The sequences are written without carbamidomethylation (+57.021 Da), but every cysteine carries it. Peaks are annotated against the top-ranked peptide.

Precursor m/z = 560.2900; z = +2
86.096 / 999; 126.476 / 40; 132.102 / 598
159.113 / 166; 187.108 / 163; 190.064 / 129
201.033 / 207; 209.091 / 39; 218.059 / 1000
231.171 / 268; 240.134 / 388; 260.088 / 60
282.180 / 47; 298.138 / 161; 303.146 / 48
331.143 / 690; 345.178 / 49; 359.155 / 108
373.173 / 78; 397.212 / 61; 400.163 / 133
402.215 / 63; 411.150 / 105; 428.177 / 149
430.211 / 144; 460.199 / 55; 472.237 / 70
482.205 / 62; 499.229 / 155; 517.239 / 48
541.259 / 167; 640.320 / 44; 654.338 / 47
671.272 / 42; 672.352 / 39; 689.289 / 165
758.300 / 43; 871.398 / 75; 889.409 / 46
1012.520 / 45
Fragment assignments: y1 132.10 | y2 231.17 | b2 218.06 | b3 331.14 | b4 430.21 | b7 689.29 | b9 889.41 | y7-H2O 672.35 | b9-H2O 871.40 | a2 190.06 | a3 303.15 | a4 402.22 | int. SV-CO 159.11 | int. SV 187.11 | int. GSD 260.09 | int. VGSD 359.16 | int. GSDL 373.17 | Imm-L/I 86.10
Top candidate: GCIVGSDLSVL
Match confidence: very strong, 99%
Modifications: only the fixed ones
Chemical formula: C47H82N12O17S
Intensity explained: 69%
Bond coverage: 6 of 10
Protein: 40S ribosomal protein S6 (SMACR_06262, A0A8S8ZJN1)
Observed mass: 1118.565 Da

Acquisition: Source organism: Sordaria macrospora. Sample conditions: strain: R19027 (wild type); genotype: wild type; genome: PRJNA391581; material: mycelium; time: 7 days; medium: BMM liquid medium; method: trypsin digestion, pH 8. Enzyme: trypsin.